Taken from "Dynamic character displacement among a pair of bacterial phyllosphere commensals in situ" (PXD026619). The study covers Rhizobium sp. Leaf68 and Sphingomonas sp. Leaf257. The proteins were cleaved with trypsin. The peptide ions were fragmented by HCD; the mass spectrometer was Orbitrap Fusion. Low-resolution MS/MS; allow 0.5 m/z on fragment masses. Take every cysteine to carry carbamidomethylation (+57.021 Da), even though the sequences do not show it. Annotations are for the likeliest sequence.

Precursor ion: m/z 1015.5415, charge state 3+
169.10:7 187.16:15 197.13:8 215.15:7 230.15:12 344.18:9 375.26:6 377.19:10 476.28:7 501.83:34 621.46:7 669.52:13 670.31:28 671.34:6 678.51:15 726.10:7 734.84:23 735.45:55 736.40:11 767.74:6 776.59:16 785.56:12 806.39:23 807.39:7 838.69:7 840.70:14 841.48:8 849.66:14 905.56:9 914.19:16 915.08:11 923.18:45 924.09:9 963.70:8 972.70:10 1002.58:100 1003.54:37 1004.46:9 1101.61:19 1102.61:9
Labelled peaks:
735.45,y6
806.39,y7 +A
905.56,y8 +V
1002.58,y9 +P
501.83,y9^2
1101.61,y10 +V
215.15,b2 +TI
344.18,b3 +E
670.31,b6 +VAR
621.46,b12^2
678.51,b13^2 +N
734.84,b14^2 +I
785.56,b15^2 +T
849.66,b16^2 +Q
923.18,b17^2 +F
972.70,b18^2 +V
197.13,b2-18
726.10,b14-18^2
776.59,b15-18^2
840.70,b16-18^2
914.19,b17-18^2
963.70,b18-18^2
187.16,a2
671.34,b6 13C
736.40,y6 13C
807.39,y7 13C
1003.54,y9 13C
1102.61,y10 13C
Suggested sequence: TIEVARPASTNTNITQFVVPVAPQSFEK (firm, 99%)
Modifications: none | Intensity explained: 84% | Cleavages seen: 14 of 27 | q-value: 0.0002 | Source protein: DEAD/DEAH box helicase (N4G62_05010, A0ABU5LN91)